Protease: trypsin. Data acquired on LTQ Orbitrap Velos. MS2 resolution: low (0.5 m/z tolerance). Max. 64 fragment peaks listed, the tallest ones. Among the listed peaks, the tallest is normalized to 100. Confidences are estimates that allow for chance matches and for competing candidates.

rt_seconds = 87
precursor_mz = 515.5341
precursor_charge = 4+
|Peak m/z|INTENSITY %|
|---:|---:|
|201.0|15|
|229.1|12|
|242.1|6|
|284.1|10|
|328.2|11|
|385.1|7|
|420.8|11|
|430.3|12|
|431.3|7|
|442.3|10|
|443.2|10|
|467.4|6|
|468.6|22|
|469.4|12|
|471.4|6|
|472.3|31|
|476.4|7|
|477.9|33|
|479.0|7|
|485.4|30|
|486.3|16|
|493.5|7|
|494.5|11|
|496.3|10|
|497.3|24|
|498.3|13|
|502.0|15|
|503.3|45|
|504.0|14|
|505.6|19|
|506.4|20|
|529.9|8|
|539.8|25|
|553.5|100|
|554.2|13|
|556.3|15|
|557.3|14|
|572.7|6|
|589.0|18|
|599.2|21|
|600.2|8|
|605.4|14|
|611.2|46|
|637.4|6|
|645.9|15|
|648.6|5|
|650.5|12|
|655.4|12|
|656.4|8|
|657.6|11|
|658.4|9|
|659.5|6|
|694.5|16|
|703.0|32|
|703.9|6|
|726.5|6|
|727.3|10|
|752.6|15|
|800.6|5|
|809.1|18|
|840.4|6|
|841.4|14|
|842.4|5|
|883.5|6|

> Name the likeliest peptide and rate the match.
DIDVLVNNAGLALGLEPAHK 0.99

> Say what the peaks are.
201.0 [a2], 229.1 [b2], 284.1 [y2], 443.2 [b4], 477.9 [b9++], 506.4 [b10++], 539.8 [y16+++], 553.5 [y11++], 556.3 [b5], 589.0 [y12++], 611.2 [y18+++], 645.9 [y13++ or b13-H2O++], 655.4 [b6], 694.5 [y6], 703.0 [y14++], 752.6 [y15++], 809.1 [y16++], 883.5 [b8]

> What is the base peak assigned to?
The signal at m/z 553.5 corresponds to y11++, namely the last 11 residues (GLALGLEPAHK), charge 2+.

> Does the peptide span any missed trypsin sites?
No missed cleavages.

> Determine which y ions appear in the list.
y2, y6, y11, y12, y14, y15, y16 and y18.